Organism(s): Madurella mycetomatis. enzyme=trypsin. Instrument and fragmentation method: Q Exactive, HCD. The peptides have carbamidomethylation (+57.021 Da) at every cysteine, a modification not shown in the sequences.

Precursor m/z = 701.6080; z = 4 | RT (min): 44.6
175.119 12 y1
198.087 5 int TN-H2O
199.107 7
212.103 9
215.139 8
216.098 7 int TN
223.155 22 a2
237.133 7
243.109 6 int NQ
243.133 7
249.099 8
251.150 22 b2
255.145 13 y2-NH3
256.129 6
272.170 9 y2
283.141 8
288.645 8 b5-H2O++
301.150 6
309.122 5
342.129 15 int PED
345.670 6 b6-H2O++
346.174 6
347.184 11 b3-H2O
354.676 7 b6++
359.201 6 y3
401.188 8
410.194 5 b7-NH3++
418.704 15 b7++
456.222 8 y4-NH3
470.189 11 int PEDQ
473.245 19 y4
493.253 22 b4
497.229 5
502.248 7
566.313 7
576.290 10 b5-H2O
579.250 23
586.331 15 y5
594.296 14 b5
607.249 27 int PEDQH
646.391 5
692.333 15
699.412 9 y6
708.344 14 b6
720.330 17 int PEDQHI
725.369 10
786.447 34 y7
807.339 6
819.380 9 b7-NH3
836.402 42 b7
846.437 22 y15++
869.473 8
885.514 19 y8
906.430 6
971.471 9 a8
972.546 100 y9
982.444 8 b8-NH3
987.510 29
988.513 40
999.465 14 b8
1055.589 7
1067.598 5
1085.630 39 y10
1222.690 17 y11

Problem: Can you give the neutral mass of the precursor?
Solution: The m/z less the proton mass (1.00728), all multiplied by 4, is 2802.403 Da.

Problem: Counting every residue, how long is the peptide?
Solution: It has 24 residues.

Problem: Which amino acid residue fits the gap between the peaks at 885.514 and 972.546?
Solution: Gap 87.032: serine (S), residue mass 87.032.

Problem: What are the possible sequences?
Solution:
#1 HINQTNQYLPEDQHISVSLINSPR | 99%

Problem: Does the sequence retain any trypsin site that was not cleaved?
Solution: Count: 0.